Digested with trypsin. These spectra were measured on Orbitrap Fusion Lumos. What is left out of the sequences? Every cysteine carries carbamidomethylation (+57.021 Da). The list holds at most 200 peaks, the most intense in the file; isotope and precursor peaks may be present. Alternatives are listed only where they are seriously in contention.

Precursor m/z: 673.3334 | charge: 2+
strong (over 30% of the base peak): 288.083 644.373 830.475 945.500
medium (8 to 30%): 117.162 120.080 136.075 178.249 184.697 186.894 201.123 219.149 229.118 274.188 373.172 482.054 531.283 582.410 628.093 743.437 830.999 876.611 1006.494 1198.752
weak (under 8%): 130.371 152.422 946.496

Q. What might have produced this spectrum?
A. DGDLDSVIEQVR
P(correct): 0.99
Competing matches: none

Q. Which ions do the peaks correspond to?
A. 201.123 internal-DL-CO, 229.118 internal-DL, 274.188 y2, 288.083 b3, 531.283 y4, 644.373 y5, 743.437 y6, 830.475 y7, 945.500 y8, 946.496 y8 13C

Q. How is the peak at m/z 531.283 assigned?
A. The ion observed at m/z 531.283 is y4. It represents the last 4 residues (EQVR), charge 1+.